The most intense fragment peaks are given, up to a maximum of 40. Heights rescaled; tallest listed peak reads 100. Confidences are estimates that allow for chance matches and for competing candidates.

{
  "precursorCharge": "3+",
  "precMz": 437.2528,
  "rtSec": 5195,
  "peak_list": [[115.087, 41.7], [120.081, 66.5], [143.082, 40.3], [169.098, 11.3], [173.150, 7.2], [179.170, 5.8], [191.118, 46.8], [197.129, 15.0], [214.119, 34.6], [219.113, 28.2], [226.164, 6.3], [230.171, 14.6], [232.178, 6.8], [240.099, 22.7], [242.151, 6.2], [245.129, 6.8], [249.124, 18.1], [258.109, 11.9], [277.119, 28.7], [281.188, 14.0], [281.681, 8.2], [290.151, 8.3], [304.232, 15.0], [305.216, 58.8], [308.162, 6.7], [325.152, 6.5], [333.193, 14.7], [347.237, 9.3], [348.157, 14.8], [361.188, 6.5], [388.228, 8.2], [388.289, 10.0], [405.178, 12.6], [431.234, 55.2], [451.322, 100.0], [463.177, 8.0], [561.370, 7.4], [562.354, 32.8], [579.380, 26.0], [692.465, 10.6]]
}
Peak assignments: 115.087 = a2; 120.081 = imm(F); 143.082 = b2; 191.118 = int(AF-CO); 214.119 = b3; 219.113 = int(AF); 226.164 = y1(2+); 240.099 = int(EQ-H2O); 242.151 = int(QL); 249.124 = int(FE-CO); 258.109 = int(EQ); 277.119 = int(FE); 281.681 = y2-NH3(2+); 290.151 = int(AAF); 305.216 = whole tag; 333.193 = a4; 348.157 = int(AFE); 361.188 = b4; 405.178 = int(FEQ); 451.322 = y1; 561.370 = y2-H2O; 562.354 = y2-NH3; 579.380 = y2; 692.465 = y3
Putative IDs: {"AAAFEQLQK(tmtpro)": "99%"}
Formula: C53[13C]7H97N13[15N]2O17
Theoretical neutral mass: 1308.7362 Da
Mass error: +0.3 ppm
Explained intensity: 76%
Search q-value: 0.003
Precursor neutral mass: 1308.737 Da
Order not fixed by the main ion series: E5-Q6

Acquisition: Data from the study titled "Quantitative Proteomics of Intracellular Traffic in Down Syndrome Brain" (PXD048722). The origin of the sample is Mus musculus. Digested with trypsin. Instrument of acquisition: Orbitrap Fusion.